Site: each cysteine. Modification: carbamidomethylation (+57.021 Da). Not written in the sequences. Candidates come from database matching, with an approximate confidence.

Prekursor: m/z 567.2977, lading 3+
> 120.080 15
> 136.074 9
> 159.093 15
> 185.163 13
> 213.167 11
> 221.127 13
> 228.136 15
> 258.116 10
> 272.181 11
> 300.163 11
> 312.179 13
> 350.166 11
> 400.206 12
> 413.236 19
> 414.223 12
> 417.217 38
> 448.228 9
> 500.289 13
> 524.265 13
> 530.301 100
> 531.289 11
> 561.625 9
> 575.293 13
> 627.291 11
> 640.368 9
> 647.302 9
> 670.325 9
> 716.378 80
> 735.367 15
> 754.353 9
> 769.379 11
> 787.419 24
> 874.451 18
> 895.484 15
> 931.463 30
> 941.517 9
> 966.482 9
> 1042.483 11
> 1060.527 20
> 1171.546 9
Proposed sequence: VLAEVQEGSAWINQR
Estimated probability: 99%
Competing matches: none
Mass error: +1.4 ppm
Share of listed intensity explained: 60%
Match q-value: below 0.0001
Peak annotations: 159.09 -> immonium W; 185.16 -> a2; 413.24 -> b4; 417.22 -> y3; 530.30 -> y4; 561.63 -> precursor-NH3+++; 640.37 -> b6; 716.38 -> y5; 735.37 -> y13-H2O++; 787.42 -> y6; 874.45 -> y7; 931.46 -> y8; 966.48 -> b10-H2O; 1042.48 -> y9-H2O; 1060.53 -> y9; 1171.55 -> y10-NH3

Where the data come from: The origin of the sample is Sus scrofa domesticus. Recorded for this sample: material: spermatozoa. The proteins had been digested by trypsin. Instrument: TripleTOF 5600.